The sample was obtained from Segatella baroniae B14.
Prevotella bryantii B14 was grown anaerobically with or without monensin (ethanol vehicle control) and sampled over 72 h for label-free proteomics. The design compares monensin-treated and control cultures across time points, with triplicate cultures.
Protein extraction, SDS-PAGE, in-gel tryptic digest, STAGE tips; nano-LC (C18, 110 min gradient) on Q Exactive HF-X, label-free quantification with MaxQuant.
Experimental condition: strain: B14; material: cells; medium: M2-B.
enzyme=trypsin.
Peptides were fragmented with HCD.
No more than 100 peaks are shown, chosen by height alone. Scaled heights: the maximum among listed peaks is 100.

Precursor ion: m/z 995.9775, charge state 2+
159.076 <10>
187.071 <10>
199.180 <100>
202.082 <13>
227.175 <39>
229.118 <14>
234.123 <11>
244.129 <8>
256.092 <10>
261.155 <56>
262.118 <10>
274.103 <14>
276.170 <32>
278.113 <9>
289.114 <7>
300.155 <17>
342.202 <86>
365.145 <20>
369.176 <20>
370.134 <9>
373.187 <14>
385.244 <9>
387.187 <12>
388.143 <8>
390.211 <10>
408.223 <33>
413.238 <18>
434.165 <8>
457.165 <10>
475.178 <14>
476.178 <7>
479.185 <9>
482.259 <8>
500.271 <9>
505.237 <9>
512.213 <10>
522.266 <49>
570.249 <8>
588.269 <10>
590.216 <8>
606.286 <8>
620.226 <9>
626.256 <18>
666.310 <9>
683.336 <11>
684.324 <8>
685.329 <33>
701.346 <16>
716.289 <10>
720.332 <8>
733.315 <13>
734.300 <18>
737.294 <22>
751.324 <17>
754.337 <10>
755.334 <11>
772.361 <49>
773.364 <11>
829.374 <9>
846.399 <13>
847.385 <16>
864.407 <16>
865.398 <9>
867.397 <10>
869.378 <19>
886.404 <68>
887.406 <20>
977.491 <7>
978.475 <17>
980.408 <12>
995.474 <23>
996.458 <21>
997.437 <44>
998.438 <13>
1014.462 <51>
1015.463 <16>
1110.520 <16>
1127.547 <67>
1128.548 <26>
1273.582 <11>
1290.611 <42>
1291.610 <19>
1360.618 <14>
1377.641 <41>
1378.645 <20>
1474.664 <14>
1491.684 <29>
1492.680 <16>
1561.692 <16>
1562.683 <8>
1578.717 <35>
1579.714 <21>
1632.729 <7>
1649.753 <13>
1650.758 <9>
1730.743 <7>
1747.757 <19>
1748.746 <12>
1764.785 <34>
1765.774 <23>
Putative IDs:
#1 IIDASNSYLQNSYNFKN [0.99]
PTMs: none
Precursor mass error: -1.4 ppm
Intensity explained: 79%
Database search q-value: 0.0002
Source protein: Putative RagB/SusD domain protein (PBR_0605, D8DZJ9)
Residues: 650-666
Neutral mass: 1989.940 Da
Fragment assignments:
159.076	internal AS
187.071	internal DA
199.180	a2
202.082	internal SN
227.175	b2
229.118	internal ID
234.123	internal NF-CO
244.129	y2-NH3
256.092	internal DAS-H2O
261.155	y2
262.118	internal NF
274.103	internal DAS
276.170	internal FK
278.113	internal YN
289.114	internal SNS
300.155	internal IDA
342.202	b3
365.145	internal NSY
385.244	a4
387.187	internal IDAS
388.143	internal DASN
390.211	y3-H2O
408.223	y3
413.238	b4
479.185	internal NSYN
482.259	b5-H2O
500.271	b5
505.237	y4-NH3
512.213	internal SYNF
522.266	y4
683.336	b7-H2O
684.324	b7-NH3
685.329	y5
701.346	b7
755.334	y6-NH3
772.361	y6
773.364	y6 iso1
846.399	b8-H2O
847.385	b8-NH3
864.407	b8
869.378	y7-NH3
886.404	y7
887.406	y7 iso1
977.491	b9
1014.462	y8
1015.463	y8 iso1
1110.520	y9-NH3
1127.547	y9
1128.548	y9 iso1
1273.582	y10-NH3
1290.611	y10
1291.610	y10 iso1
1360.618	y11-NH3
1377.641	y11
1378.645	y11 iso1
1474.664	y12-NH3
1491.684	y12
1492.680	y12 iso1
1561.692	y13-NH3
1562.683	y13-NH3 iso1
1578.717	y13
1579.714	y13 iso1
1632.729	y14-NH3
1649.753	y14
1650.758	y14 iso1
1747.757	y15-NH3
1748.746	y15-NH3 iso1
1764.785	y15
1765.774	y15 iso1